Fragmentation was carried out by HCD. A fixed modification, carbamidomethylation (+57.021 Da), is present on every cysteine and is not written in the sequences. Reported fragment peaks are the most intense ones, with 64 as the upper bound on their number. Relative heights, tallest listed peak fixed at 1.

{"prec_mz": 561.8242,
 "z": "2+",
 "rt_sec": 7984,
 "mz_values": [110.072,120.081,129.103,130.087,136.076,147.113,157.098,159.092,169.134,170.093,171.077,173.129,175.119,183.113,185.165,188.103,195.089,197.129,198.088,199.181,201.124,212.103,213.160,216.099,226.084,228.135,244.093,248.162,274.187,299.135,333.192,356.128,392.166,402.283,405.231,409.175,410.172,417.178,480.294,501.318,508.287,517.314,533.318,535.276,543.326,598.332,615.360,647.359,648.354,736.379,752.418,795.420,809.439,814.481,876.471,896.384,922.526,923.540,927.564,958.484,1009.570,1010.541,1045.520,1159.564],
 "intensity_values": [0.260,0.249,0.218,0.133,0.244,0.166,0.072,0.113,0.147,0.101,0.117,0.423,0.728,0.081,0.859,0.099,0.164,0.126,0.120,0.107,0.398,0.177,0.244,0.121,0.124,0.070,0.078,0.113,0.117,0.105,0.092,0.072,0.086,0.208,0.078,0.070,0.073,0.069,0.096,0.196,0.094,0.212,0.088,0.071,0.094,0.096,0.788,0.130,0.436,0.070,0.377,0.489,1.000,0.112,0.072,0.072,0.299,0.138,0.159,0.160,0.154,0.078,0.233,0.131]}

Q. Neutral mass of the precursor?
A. Taking the proton mass 1.00728 off the m/z and then multiplying by 2 gives 1121.634 Da.

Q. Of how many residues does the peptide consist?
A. It has 10 residues.

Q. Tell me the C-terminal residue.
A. Arginine, R.

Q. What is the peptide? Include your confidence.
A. LSLGHNNIVR
Confidence: confident

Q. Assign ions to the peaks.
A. 110.072 immonium H | 173.129 a2 | 175.119 y1 | 183.113 b2-H2O | 185.165 IV-CO internal | 195.089 GH internal | 201.124 b2 | 213.160 IV internal | 228.135 NI internal | 274.187 y2 | 480.294 a5 | 501.318 y4 | 508.287 b5 | 598.332 y5-NH3 | 615.360 y5 | 736.379 b7 | 752.418 y6 | 809.439 y7 | 922.526 y8

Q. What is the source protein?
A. Cleavage stimulation factor subunit 1 (CSTF1, Q05048), residues 392 to 401.